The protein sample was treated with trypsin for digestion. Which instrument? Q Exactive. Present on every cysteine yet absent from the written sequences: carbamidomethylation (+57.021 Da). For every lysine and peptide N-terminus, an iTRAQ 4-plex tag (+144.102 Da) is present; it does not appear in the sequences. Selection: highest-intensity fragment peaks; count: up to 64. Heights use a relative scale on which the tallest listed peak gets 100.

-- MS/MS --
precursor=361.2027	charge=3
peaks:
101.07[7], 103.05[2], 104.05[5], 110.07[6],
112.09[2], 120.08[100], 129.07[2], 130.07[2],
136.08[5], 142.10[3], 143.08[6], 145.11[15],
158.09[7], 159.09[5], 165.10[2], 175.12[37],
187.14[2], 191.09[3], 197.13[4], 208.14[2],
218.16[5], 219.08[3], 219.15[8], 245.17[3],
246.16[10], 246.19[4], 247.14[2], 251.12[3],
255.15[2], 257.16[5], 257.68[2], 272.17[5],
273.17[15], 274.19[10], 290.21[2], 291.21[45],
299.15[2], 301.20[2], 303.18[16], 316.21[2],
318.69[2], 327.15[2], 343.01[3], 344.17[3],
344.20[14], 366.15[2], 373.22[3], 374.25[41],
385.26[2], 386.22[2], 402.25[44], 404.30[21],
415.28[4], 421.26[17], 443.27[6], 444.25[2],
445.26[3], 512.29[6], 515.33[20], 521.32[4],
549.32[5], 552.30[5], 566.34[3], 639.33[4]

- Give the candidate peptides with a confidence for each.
  QAVSMFVR
Est. probability: 99%
Close rivals: -

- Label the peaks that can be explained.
  120.08 -> Imm-F, 175.12 -> y1+, 421.26 -> y3+, 145.11 -> cleaved tag, 273.17 -> b1+, 344.20 -> b2+, 274.19 -> y2+, 219.15 -> int FV-CO, 158.09 -> y1-NH3+, 101.07 -> Imm-Q, 443.27 -> b3+, 512.29 -> b4-H2O+, 104.05 -> Imm-M, 257.16 -> y2-NH3+, 552.30 -> y4+, 639.33 -> y5+, 415.28 -> a3+, 191.09 -> int SM-CO, 245.17 -> a1+, 219.08 -> int SM, 316.21 -> a2+, 112.09 -> Imm-R-NH3, 366.15 -> int SMF, 247.14 -> int FV

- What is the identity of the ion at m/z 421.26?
  Ion: y3+. m/z: 421.26. Corresponds to the last 3 residues (FVR), charge 1+.